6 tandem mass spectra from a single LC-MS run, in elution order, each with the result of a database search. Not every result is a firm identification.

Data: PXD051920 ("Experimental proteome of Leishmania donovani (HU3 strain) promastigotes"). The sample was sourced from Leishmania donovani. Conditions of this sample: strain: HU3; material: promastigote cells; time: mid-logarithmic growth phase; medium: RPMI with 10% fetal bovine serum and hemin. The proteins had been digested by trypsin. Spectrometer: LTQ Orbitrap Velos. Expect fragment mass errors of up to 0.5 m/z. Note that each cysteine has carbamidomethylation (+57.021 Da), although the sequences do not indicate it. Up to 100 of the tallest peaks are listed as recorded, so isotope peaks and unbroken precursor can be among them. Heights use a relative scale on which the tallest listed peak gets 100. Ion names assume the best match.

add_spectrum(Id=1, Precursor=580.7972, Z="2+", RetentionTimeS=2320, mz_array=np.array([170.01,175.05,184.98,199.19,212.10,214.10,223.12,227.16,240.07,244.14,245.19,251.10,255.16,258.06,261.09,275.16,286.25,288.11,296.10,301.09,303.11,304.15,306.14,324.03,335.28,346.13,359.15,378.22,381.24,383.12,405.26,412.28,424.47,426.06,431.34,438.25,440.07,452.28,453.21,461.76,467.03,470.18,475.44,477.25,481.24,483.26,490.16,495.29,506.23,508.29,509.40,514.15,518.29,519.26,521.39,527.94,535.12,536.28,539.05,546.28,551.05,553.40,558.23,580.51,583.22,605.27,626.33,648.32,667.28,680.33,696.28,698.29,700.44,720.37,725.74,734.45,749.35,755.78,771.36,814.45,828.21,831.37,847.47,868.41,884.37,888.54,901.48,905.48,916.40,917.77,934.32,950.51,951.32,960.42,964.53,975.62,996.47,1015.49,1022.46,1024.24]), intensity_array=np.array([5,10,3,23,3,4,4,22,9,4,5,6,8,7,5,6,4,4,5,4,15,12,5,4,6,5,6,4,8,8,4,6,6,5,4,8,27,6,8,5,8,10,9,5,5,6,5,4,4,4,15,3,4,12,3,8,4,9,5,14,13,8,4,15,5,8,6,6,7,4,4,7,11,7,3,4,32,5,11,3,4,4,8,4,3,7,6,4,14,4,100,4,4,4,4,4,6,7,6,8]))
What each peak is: nothing assigned
Candidate peptides: no peptide assigned

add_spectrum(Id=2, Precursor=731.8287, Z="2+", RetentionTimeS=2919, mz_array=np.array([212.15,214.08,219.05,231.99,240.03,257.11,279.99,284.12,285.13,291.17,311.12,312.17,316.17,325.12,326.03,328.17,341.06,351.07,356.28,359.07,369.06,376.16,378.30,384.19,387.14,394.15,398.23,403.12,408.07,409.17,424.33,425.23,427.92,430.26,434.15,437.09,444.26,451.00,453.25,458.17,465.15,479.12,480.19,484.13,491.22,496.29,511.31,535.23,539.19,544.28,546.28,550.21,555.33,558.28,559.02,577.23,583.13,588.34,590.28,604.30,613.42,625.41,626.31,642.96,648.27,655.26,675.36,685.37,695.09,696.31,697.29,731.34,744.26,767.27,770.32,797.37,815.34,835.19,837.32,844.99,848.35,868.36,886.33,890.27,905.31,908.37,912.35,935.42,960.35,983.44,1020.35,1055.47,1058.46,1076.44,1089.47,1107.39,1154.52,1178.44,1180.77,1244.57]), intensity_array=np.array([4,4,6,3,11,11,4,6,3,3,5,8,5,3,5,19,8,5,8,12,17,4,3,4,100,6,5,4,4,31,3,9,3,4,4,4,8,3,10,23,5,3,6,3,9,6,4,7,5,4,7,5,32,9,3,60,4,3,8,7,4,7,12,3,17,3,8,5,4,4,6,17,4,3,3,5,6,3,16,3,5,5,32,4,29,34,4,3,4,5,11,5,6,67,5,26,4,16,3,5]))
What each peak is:
y2+: 219.05
y4+: 387.14
y5+: 458.17
y6+: 555.33
y7+: 626.31
y8+: 697.29
y9+: 848.35
y10+: 905.31
y11+: 1020.35
y12+: 1107.39
y13+: 1178.44
b3+: 214.08
b4+: 285.13
b5+: 356.28
b7+: 558.28
b10+: 837.32
b11+: 908.37
b13+: 1076.44
b15+: 1244.57
y4-H2O+: 369.06
y12-H2O+: 1089.47
b6-H2O+: 425.23
b11-H2O+: 890.27
b13-H2O+: 1058.46
a4+: 257.11
a5+: 328.17
Candidate peptides:
1. AAAAASDGEAAPAPAAE + a sodium ion in place of a proton (+21.982 Da) (site open) (90%)

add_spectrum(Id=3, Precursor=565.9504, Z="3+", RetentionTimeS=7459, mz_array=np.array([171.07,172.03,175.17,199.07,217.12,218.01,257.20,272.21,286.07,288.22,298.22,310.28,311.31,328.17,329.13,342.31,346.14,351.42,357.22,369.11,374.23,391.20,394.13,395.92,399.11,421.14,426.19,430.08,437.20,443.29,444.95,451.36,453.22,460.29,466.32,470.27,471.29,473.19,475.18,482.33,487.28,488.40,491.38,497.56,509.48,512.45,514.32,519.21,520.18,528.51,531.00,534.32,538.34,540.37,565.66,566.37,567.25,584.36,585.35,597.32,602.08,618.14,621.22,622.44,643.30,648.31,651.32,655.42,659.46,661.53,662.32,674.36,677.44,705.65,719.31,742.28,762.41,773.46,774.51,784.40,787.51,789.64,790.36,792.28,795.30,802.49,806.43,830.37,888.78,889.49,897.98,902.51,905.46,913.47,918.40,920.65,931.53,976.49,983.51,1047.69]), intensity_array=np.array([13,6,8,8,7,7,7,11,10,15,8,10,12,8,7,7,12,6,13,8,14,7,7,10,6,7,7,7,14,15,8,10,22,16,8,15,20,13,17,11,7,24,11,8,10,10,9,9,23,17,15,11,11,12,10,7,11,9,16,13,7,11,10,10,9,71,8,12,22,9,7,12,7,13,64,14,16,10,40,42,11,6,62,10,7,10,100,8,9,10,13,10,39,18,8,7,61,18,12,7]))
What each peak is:
y4+: 374.23
y5+: 488.40
y6+: 648.31
y7+: 719.31
y8+: 790.36
y8++: 395.92
y9+: 889.49
b3+: 272.21
b5+: 514.32
b6+: 643.30
b7+: 806.43
b8+: 905.46
b8++: 453.22
b9+: 976.49
b12++: 661.53
y4-NH3+: 357.22
y5-H2O+: 470.27
y5-NH3+: 471.29
Candidate peptides:
1. ISAEIEYVAACNGGLK with an M+1 precursor (90%)

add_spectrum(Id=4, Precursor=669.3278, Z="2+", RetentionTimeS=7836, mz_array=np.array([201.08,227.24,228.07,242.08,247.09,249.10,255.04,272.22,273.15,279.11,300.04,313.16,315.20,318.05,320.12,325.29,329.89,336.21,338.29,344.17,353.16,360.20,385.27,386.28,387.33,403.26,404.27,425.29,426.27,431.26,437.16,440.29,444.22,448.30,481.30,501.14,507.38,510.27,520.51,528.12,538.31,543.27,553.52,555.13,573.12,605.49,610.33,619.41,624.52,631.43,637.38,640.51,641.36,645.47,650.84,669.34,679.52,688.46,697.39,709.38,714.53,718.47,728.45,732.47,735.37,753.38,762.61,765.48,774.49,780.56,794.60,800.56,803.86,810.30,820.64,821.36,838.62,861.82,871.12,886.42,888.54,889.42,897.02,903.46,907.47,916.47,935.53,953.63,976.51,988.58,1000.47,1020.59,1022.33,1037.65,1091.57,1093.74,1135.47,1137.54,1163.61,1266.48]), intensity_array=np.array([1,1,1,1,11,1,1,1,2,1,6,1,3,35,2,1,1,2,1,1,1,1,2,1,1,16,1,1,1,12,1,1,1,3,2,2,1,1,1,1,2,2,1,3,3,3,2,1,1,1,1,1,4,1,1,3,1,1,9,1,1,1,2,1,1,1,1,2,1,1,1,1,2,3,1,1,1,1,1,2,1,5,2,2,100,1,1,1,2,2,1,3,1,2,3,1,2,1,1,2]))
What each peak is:
y3+: 481.30
y4+: 610.33
y5+: 697.39
y6+: 810.30
y7+: 907.47
y8+: 1020.59
y9+: 1091.57
b2+: 247.09
b3+: 318.05
b4+: 431.26
b6+: 641.36
y7-H2O+: 889.42
b3-H2O+: 300.04
a4+: 403.26
a10+: 1135.47
Candidate peptides:
1. MDALPLSEE[+14.0157]YR (75%)
2. MDALPLSE[+14.0157]EYR (10%)

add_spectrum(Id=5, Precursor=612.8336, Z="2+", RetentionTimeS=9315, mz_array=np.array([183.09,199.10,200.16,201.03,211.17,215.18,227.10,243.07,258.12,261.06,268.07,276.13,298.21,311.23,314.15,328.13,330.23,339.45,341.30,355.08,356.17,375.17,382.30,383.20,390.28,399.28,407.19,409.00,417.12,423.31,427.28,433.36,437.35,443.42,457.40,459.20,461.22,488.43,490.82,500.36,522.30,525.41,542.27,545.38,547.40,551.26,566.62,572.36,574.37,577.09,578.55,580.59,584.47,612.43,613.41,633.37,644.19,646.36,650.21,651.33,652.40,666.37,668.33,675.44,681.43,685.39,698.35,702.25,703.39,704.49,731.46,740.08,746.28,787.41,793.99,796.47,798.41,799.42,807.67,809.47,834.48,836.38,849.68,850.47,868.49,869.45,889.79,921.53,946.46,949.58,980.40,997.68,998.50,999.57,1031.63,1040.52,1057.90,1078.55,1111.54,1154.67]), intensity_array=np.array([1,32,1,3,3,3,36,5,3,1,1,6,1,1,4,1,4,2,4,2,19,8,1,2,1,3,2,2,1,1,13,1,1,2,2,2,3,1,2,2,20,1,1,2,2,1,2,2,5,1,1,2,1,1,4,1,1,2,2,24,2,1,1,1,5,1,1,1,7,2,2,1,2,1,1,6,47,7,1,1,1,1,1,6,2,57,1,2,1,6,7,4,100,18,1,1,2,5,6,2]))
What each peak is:
y2+: 276.13
y3+: 375.17
y4+: 522.30
y5+: 651.33
y6+: 798.41
y7+: 869.45
y8+: 998.50
y9+: 1111.54
b2+: 227.10
b3+: 356.17
b4+: 427.28
b5+: 574.37
b6+: 703.39
b7+: 850.47
b8+: 949.58
b9+: 1078.55
y2-H2O+: 258.12
y8-H2O+: 980.40
a2+: 199.10
a4+: 399.28
y5+ M+1: 652.40
b6+ M+1: 704.49
y6+ M+1: 799.42
y8+ M+1: 999.57
Candidate peptides:
1. LLEAFQ[+0.9840]FVEK (99%)

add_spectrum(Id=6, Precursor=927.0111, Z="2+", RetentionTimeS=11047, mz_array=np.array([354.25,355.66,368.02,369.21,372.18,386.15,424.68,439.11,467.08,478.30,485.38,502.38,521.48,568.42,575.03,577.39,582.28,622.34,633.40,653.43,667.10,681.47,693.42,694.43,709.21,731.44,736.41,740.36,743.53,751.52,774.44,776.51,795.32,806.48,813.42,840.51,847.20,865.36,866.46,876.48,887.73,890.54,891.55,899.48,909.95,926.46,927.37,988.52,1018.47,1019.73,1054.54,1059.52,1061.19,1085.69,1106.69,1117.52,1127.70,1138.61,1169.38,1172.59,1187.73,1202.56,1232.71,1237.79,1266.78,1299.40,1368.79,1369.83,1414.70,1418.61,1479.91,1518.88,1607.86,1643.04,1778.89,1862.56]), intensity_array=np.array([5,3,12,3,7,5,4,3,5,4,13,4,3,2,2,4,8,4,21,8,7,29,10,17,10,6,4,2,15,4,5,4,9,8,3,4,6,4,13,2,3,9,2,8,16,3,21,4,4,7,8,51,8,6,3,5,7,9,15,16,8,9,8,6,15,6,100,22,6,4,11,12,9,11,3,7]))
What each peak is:
y6+: 736.41
y9+: 1059.52
y10+: 1172.59
y12+: 1368.79
b3+: 386.15
b4+: 485.38
b5+: 582.28
b6+: 681.47
b8+: 891.55
b10+: 1117.52
b14+: 1518.88
y4-NH3+: 502.38
b3-H2O+: 368.02
b4-H2O+: 467.08
b7-H2O+: 776.51
a6+: 653.43
b3-H2O+ M+1: 369.21
y12+ M+1: 1369.83
Candidate peptides:
1. E[+14.0157]ELVPVLPLICGLACR (45%)
2. EE[+14.0157]LVPVLPLICGLACR (45%)